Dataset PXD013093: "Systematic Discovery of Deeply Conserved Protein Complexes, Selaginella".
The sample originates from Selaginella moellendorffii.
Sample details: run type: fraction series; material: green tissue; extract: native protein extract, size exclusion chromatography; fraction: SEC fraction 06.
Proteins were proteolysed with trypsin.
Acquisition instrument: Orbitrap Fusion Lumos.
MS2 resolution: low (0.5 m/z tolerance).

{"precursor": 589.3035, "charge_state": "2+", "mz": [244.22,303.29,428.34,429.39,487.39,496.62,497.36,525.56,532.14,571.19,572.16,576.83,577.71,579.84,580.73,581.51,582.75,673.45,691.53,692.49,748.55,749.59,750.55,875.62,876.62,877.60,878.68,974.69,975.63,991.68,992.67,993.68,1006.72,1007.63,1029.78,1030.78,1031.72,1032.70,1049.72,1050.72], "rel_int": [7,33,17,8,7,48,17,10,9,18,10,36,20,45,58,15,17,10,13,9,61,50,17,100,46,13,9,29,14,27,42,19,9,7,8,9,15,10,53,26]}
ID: KGPGFWSDVGK (0.99)
Elemental formula: C55H80N14O15
Monoisotopic mass: 1176.5928 Da
Error: -0.3 ppm
Share of listed intensity explained: 47%
Bond coverage: 7 of 10
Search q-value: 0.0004
Measured neutral mass: 1176.592 Da
Peak identities: y3+ +VGK 303.29, y6+ +WSD 691.53, y9+ +PGF 992.67, y10+ +G 1049.72, y10++ 525.56, b6+ 673.45, b8+ +SD 875.62, b9+ +V 974.69, b10+ +G 1031.72, prec-H2O++ 580.73, b8+ M+1 876.62, y9+ M+1 993.68, y10+ M+1 1050.72